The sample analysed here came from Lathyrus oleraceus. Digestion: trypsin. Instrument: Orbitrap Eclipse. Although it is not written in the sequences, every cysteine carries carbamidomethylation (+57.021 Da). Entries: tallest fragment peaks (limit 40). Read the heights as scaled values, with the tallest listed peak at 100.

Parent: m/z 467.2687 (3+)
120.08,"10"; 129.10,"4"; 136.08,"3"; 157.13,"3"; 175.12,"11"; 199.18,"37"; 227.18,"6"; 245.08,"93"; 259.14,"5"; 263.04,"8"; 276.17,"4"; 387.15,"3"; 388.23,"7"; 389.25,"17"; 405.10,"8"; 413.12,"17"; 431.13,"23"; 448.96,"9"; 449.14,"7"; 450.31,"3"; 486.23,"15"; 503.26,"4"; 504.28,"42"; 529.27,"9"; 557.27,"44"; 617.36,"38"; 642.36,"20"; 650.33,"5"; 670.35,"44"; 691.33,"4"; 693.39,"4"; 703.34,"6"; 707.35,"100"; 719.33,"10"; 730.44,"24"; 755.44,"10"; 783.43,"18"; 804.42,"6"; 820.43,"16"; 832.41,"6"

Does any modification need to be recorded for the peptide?
None.

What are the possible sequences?
REAEAILLDITR (0.99)

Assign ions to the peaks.
175.12 [y1], 276.17 [y2], 389.25 [y3], 504.28 [y4], 617.36 [y5], 730.44 [y6], 486.23 [b4], 557.27 [b5], 670.35 [b6], 783.43 [b7], 259.14 [y2-NH3], 529.27 [a5], 642.36 [a6], 755.44 [a7]

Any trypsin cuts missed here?
Missed after R1; count 1.

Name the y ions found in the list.
y1, y2, y3, y4, y5 and y6.

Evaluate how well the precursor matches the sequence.
The expected m/z is 467.2683, making the error +0.9 ppm.